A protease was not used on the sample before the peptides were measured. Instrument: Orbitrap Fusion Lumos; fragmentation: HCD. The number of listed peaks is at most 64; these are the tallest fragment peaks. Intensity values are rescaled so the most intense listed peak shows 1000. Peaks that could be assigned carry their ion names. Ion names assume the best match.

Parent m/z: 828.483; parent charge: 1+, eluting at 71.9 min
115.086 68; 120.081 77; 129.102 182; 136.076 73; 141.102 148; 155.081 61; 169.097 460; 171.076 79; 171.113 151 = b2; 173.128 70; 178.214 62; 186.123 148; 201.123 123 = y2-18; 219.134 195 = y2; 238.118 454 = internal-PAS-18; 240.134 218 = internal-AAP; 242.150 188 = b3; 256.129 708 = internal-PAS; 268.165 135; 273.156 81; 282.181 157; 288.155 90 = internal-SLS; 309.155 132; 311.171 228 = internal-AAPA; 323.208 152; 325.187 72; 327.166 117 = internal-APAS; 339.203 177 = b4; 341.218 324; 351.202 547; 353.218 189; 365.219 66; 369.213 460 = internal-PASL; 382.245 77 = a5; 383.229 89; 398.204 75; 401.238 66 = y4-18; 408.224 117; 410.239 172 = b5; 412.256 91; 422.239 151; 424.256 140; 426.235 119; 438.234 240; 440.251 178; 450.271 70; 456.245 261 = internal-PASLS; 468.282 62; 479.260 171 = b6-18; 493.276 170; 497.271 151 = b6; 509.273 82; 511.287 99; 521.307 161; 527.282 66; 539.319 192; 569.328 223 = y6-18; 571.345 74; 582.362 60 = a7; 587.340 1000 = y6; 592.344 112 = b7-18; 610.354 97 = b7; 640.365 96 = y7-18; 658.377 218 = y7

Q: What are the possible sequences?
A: VAAPASLSL (confidence 0.95)

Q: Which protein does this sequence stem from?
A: Spartin (SPART, Q8N0X7), residues 153 to 161.